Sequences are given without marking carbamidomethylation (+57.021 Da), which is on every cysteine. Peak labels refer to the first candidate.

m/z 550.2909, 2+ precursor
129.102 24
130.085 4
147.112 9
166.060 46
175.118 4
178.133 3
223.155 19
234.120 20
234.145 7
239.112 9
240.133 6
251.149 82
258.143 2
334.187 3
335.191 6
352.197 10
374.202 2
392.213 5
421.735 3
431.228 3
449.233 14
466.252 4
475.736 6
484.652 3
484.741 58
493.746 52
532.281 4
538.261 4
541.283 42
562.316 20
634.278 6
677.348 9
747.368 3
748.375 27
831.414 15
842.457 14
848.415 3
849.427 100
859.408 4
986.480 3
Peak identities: 147.112 is y1 +K; 234.145 is y2 +S; 335.191 is y3 +T; 392.213 is y4 +G; 449.233 is y5 +G; 562.316 is y6 +I; 677.348 is y7 +D; 748.375 is y8 +A; 849.427 is y9 +T; 986.480 is y10 +H; 493.746 is y10++; 251.149 is b2 +IH; 352.197 is b3 +T; 538.261 is b5 +AD; 129.102 is y1-H2O; 130.085 is y1-NH3; 374.202 is y4-H2O; 831.414 is y9-H2O; 484.741 is y10-H2O++; 334.187 is b3-H2O; 747.368 is b8-H2O; 848.415 is b9-H2O; 223.155 is a2; 541.283 is precursor-H2O++; 239.112 is HT internal
Putative peptide: IHTADIGGTSK
Assignment confidence: high
PTMs: none; Calculated monoisotopic mass: 1098.5669 Da; Explained intensity: 81%; Cleavages seen: 10 of 10; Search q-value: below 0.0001; Protein: Isocitrate dehydrogenase [NAD] subunit, mitochondrial (idhg-1, Q20049)

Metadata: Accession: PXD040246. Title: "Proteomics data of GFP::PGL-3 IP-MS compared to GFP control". Sample from Caenorhabditis elegans. Recorded for this sample: material: embryos; treatment: heat stress (26 °C); extract: GFP-Trap immunoprecipitation. Peptides were produced with trypsin as the protease. The spectra come from Orbitrap Exploris 480, and fragmentation was by HCD.